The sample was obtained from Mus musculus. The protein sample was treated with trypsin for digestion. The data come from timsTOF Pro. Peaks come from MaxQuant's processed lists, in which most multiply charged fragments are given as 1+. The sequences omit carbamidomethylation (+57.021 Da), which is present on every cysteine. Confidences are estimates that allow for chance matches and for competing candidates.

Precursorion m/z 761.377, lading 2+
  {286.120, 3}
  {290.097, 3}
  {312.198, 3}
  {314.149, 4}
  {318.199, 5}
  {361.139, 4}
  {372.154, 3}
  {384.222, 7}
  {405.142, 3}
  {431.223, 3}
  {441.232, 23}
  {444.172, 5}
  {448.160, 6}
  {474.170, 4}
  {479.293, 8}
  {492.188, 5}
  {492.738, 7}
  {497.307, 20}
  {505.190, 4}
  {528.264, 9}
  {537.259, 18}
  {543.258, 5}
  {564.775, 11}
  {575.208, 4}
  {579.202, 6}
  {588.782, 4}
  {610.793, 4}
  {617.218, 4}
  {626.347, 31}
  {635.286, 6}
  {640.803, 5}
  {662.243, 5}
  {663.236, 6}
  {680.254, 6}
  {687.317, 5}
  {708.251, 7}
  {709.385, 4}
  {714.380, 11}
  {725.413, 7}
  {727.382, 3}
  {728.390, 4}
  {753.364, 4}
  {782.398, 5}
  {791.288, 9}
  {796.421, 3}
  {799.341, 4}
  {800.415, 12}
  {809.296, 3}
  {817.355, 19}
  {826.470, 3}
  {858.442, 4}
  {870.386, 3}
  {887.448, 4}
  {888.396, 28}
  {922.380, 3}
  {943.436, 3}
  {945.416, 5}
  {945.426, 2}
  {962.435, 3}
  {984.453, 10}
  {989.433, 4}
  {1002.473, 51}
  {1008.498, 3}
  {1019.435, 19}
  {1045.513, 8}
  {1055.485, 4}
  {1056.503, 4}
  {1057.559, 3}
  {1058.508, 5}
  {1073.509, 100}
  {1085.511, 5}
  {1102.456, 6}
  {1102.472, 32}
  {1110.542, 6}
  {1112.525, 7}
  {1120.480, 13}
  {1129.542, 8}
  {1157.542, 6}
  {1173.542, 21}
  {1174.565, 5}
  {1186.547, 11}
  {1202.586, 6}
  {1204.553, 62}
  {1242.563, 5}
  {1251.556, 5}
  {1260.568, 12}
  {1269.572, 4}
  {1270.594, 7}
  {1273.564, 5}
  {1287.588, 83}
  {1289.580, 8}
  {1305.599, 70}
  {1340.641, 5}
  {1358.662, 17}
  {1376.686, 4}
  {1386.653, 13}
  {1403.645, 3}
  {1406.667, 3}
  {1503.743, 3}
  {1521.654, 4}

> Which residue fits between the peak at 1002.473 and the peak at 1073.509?
Observed 71.036, residue mass 71.037, matched to alanine (A).

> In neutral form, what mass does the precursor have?
First m/z − 1.00728, then × 2: 1520.739 Da.

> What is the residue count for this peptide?
It contains 15 residues.

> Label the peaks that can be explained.
290.097 (int. SSD) | 318.199 (y3) | 384.222 (b4) | 405.142 (int. SDAM) | 441.232 (int. PTLE) | 479.293 (b5-18) | 492.738 (b10-18^2) | 497.307 (b5) | 528.264 (int. PTLES) | 537.259 (b11^2) | 626.347 (b6) | 782.398 (b8-18) | 800.415 (b8) | 887.448 (b9) | 1002.473 (b10) | 1045.513 (a11) | 1073.509 (b11) | 1186.547 (b12-18) | 1204.553 (b12) | 1287.588 (b13-18) | 1305.599 (b13) | 1386.653 (b14-18)

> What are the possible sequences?
1. GKPTLESSSDAMTVV	near certain, 99%

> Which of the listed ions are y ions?
y3.